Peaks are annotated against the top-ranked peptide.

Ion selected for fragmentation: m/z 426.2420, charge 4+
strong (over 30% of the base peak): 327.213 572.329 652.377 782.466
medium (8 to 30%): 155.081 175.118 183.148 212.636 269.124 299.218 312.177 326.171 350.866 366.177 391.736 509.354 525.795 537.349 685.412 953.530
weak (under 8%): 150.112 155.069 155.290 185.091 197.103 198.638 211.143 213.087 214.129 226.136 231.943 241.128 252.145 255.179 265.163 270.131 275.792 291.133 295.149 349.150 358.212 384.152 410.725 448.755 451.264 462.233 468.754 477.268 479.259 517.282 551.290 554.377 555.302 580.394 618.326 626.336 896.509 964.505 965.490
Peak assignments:
  175.118 y1 +R
  312.177 y2 +H
  572.329 y4 +FL
  685.412 y5 +L
  782.466 y6 +P
  391.736 y6²⁺
  896.509 y7 +N
  448.755 y7²⁺
  953.530 y8 +G
  477.268 y8²⁺
  525.795 y9²⁺ +P
  350.866 y9³⁺
  214.129 b1 +(+57.02)-R
  327.213 b2 +L
  212.636 b3²⁺ +P
  537.349 b4 +L
  652.377 b5 +D
  295.149 y2-NH3
  555.302 y4-NH3
  468.754 y8-NH3²⁺
  517.282 y9-NH3²⁺
  299.218 a2
  509.354 a4
  155.081 int. PG
  183.148 int. LP-CO
  185.091 int. DP-CO
  211.143 int. LP
  213.087 int. DP
  269.124 int. PGN
  326.171 int. PLD
  358.212 int. PLF
  366.177 int. PGNP
  384.152 int. DPGN
  479.259 int. PGNPL
Putative peptide: (+57.02)-RLPLDPGNPLFLHR
Estimated probability: 90%
Modifications: carbamidomethylation on the N-terminus
Explained intensity: 87%
Cleavages seen: 12 of 13

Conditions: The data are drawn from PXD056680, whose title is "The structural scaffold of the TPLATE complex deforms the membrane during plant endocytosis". The biological material was derived from Arabidopsis thaliana. Proteins were cut into peptides with trypsin.